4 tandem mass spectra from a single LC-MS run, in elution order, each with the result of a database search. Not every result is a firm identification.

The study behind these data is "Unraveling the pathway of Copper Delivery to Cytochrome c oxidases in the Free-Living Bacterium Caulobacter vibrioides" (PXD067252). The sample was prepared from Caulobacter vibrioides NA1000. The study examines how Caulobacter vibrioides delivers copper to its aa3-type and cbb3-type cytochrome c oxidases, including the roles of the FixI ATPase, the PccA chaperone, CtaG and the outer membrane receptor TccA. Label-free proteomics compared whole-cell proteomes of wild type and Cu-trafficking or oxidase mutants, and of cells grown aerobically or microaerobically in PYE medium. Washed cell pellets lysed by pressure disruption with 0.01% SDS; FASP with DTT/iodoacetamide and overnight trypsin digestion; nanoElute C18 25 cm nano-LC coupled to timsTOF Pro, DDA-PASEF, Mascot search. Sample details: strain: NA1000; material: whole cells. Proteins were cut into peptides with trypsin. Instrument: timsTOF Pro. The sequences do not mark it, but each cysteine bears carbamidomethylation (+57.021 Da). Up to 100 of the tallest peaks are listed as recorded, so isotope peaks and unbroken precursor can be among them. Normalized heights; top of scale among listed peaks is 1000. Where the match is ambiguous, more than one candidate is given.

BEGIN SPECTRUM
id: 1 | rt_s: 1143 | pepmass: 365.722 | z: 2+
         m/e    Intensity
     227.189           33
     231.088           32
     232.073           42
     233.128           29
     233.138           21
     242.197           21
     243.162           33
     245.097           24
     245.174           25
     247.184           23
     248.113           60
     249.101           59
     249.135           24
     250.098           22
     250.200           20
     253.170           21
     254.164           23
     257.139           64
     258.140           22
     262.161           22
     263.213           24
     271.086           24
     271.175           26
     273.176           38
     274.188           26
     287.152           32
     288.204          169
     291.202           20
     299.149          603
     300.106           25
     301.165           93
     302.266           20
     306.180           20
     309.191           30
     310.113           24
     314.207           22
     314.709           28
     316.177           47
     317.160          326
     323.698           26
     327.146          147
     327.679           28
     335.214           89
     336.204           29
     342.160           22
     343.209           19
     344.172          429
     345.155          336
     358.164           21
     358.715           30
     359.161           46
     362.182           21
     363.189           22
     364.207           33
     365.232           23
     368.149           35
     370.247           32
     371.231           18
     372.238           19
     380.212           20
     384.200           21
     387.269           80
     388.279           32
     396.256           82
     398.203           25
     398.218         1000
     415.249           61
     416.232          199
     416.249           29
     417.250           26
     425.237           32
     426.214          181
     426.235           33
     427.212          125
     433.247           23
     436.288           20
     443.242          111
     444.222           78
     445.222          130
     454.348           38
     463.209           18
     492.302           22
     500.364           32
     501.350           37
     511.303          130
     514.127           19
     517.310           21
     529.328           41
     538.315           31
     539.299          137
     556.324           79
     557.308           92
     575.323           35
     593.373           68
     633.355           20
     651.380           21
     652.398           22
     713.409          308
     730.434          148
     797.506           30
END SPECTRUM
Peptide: no peptide assigned

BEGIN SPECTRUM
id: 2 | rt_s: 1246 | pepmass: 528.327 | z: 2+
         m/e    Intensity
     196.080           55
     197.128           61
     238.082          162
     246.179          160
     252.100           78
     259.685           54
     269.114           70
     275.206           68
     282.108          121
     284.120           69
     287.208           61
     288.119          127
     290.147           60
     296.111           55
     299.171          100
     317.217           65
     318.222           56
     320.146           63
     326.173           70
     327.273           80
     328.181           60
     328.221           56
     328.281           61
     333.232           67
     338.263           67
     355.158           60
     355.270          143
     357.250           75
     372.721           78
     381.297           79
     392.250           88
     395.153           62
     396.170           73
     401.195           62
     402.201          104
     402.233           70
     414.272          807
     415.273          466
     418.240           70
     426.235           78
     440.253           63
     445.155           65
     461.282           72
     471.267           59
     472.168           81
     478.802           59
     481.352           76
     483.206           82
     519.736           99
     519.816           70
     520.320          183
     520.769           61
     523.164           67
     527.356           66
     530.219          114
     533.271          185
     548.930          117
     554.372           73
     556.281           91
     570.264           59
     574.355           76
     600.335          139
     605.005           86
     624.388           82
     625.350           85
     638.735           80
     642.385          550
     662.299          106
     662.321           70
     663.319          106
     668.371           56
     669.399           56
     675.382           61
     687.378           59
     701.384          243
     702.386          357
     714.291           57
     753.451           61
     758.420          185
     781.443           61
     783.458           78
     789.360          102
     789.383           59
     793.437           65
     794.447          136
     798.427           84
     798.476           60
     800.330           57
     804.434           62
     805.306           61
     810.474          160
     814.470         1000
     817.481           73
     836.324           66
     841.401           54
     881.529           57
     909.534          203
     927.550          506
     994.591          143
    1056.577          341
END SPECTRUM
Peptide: no reliable match

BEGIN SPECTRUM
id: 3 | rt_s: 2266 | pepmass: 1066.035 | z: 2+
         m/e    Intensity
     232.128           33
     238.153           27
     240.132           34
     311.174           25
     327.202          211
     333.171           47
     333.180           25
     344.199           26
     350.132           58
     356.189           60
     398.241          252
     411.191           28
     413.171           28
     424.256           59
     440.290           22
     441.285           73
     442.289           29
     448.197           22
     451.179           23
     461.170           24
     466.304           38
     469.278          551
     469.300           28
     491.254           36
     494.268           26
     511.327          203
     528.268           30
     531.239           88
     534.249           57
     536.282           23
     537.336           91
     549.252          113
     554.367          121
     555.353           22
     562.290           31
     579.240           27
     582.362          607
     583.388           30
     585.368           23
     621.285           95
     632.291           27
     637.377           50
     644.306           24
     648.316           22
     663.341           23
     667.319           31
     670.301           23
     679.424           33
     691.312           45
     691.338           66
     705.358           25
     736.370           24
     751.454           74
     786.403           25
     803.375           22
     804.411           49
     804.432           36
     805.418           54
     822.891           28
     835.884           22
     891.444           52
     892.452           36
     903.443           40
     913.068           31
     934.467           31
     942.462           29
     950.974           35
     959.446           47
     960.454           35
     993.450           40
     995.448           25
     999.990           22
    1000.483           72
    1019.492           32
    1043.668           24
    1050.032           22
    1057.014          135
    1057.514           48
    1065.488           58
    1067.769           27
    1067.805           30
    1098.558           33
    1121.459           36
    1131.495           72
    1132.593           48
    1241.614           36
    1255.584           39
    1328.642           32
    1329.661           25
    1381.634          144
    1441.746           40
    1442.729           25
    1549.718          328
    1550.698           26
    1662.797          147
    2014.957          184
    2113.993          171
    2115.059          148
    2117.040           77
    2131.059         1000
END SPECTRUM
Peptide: unidentified

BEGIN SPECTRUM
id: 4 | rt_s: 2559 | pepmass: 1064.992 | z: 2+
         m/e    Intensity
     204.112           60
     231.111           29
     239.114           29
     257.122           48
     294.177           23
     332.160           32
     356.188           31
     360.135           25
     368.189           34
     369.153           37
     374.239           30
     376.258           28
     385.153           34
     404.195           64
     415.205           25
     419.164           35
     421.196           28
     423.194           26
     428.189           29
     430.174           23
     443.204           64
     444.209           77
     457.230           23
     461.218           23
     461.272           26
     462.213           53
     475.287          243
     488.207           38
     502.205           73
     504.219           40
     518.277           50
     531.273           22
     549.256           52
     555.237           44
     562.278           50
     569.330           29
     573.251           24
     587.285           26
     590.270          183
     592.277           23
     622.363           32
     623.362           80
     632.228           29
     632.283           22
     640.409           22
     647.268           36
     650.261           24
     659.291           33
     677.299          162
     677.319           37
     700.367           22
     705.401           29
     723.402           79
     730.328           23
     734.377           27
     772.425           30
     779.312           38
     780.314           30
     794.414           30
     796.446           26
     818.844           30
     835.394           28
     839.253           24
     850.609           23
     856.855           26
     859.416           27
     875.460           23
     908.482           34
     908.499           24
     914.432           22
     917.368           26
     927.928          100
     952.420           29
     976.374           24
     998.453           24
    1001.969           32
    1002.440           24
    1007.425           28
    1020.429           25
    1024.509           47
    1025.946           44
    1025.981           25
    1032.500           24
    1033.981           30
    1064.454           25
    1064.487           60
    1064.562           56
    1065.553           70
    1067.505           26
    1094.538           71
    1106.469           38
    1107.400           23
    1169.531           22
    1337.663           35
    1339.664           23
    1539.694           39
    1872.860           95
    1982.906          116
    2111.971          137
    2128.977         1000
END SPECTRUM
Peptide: no confident match
Some peaks fit a peptide that may have been co-isolated: GAQWFSNGWADNATFTNIK, 2+, precursor 1064.50. Ions: y3 374.239, b4 443.204, y4 475.287, b5 590.270, b6 677.299, y6 723.402, y8 908.482